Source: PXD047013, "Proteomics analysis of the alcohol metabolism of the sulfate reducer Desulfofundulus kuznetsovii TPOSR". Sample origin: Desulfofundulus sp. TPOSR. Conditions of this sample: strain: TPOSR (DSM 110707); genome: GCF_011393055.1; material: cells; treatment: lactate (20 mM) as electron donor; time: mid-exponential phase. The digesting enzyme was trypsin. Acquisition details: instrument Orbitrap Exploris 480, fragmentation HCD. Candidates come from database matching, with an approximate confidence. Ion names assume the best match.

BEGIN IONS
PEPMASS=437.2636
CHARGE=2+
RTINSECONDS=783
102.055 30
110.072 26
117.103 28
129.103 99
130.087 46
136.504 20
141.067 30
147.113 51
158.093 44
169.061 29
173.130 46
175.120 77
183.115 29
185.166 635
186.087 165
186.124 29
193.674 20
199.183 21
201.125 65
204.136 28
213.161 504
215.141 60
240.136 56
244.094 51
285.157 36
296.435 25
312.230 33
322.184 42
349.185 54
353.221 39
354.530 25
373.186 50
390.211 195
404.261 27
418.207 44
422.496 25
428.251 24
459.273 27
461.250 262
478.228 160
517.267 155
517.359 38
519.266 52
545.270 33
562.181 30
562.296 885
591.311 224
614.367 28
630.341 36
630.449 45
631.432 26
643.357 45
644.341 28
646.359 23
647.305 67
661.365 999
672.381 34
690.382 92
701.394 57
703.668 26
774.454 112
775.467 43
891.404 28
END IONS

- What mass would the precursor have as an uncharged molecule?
  872.513 Da. Working: subtract the proton mass 1.00728 from the m/z, then multiply by 2.

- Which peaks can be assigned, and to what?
  y1+ (175.12), y4+ (390.21), y5+ (461.25), y6+ (562.30), y7+ (661.37), y8+ (774.45), b2+ (213.16), b3+ (312.23), y1-NH3+ (158.09), y4-NH3+ (373.19), y6-NH3+ (545.27), y7-H2O+ (643.36), y7-NH3+ (644.34), y7-H2O++ (322.18), a2+ (185.17), internal-VT-CO (173.13), internal-VT-H2O (183.12), internal-VT (201.13)

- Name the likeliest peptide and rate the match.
  VLVTAGGTR
Assignment confidence: 0.99
Probable co-eluting peptide: ANVLESSR, 2+, precursor 438.24. Ions: b2+ (186.09), b3+ (285.16), y3+ (349.19), y4+ (478.23), y5+ (591.31), y6+ (690.38)